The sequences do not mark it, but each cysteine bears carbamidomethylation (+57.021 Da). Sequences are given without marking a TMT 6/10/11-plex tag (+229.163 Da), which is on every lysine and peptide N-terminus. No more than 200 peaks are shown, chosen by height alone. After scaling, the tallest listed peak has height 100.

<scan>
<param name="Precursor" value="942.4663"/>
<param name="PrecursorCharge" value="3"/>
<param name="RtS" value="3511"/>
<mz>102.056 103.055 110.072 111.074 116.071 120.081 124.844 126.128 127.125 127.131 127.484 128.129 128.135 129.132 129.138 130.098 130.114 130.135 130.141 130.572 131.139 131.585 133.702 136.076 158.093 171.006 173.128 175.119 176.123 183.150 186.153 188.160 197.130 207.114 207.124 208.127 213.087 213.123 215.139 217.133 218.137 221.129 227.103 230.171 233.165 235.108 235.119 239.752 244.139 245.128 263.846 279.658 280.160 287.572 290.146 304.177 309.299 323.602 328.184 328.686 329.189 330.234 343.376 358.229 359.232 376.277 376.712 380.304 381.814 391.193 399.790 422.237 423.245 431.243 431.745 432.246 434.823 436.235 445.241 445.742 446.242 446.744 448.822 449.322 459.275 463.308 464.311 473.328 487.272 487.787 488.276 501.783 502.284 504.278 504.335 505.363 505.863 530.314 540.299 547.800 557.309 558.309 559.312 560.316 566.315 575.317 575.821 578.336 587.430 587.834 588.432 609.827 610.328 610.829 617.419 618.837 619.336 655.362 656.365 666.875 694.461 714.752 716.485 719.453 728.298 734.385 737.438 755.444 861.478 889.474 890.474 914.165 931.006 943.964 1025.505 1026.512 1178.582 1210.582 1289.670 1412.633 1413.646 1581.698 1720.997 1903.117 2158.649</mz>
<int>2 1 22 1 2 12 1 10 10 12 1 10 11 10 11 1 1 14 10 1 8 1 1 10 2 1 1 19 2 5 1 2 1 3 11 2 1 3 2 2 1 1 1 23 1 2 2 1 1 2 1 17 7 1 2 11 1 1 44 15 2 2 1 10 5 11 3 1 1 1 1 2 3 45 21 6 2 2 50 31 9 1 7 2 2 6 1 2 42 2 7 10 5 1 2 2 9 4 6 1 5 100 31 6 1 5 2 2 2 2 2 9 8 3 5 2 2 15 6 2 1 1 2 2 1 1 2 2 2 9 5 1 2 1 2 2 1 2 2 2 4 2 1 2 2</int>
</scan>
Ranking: {"QEAPPHIFSISDNAYQFM[Oxidation]LTDR": 0.99}
Monoisotopic mass: 2824.3693 Da; Error: +2.7 ppm; Bonds covered: 12 of 21; Neutral mass: 2824.377 Da
Peak assignments: {"102.056": "Imm-E", "110.072": "Imm-H", "111.074": "Imm-H+i", "120.081": "Imm-F", "126.128": "tag reporter", "127.125": "tag reporter", "127.131": "tag reporter", "128.129": "tag reporter", "128.135": "tag reporter", "129.132": "tag reporter", "129.138": "tag reporter", "130.135": "tag reporter", "130.141": "tag reporter", "131.139": "tag reporter", "136.076": "Imm-Y", "158.093": "y1-17", "175.119": "y1", "176.123": "y1+i", "197.130": "internal LT-18", "207.114": "internal FS-28", "207.124": "internal PH-28", "208.127": "internal PH-28+i", "215.139": "internal LT", "230.171": "whole tag", "235.108": "internal FS", "235.119": "internal PH", "290.146": "y2", "330.234": "a1", "358.229": "b1", "359.232": "b1+i", "391.193": "y3", "436.235": "b6-18^2", "445.241": "b6^2", "445.742": "b6^2+i", "446.242": "b6^2+2i", "446.744": "b6^2+3i", "459.275": "a2", "487.272": "b2", "488.276": "b2+i", "501.783": "b7^2", "502.284": "b7^2+i", "504.278": "y4", "530.314": "a3", "540.299": "b3-18", "558.309": "b3", "559.312": "b3+i", "560.316": "b3+2i", "566.315": "b8-18^2", "575.317": "b8^2", "575.821": "b8^2+i", "609.827": "b9-18^2", "610.328": "b9-18^2+i", "610.829": "b9-18^2+2i", "618.837": "b9^2", "619.336": "b9^2+i", "655.362": "b4", "656.365": "b4+i", "734.385": "y6-64", "861.478": "a6", "889.474": "b6", "890.474": "b6+i", "1025.505": "y8-64", "1026.512": "y8-64+i", "1210.582": "y10-64"}

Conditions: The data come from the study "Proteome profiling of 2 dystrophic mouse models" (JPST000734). Sample source (organism): Mus musculus. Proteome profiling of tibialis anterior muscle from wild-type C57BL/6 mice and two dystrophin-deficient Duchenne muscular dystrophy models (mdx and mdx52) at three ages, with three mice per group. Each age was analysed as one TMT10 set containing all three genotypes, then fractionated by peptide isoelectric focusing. The sample: strain: C57BL/6 background; material: tibialis anterior muscle; health: mixed: healthy and Duchenne muscular dystrophy models; time: 80 weeks of age; multiplexed genotypes: wild type, mdx, mdx52 (3 mice each); fraction: IEF fraction 44. Proteins were digested with trypsin. The mass spectrometer used was Q Exactive, with HCD as the fragmentation method.